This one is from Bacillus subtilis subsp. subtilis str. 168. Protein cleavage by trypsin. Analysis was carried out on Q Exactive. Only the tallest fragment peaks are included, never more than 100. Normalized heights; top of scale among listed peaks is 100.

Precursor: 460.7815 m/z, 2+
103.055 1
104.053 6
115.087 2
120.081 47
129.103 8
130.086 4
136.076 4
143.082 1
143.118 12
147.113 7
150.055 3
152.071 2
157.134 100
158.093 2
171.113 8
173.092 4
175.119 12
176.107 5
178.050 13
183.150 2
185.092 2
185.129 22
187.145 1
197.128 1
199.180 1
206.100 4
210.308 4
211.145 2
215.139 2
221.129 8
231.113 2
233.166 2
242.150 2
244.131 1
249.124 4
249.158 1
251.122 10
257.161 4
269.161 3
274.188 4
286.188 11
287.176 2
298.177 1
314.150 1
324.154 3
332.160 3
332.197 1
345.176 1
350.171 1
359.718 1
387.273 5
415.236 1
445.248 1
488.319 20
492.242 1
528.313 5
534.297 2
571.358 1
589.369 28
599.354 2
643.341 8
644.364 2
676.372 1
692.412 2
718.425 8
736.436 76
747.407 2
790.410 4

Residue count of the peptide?
It has 8 residues.

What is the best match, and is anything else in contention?
AIFTTIVR
Est. probability: 99%

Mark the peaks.
mz,ion
157.134,a2
736.436,y6
120.081,F immonium
589.369,y5
185.129,b2
488.319,y4
175.119,y1
221.129,internal FT-CO
718.425,y6-H2O
387.273,y3
249.124,internal FT
257.161,y2-NH3
274.188,y2
332.160,internal FTT-H2O
215.139,internal TI
534.297,b5
231.113,internal FT-H2O
158.093,y1-NH3
197.128,internal TI-H2O
571.358,y5-H2O
187.145,internal TI-CO
350.171,internal FTT
332.197,b3
415.236,b4-H2O
359.718,y6-H2O++

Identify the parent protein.
Shikimate dehydrogenase (NADP(+)) (aroE, P54374), residues 134 to 141.

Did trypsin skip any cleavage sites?
Missed cleavages: none.

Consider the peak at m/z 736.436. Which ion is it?
m/z 736.436: y6, the last 6 residues (FTTIVR), charge 1+.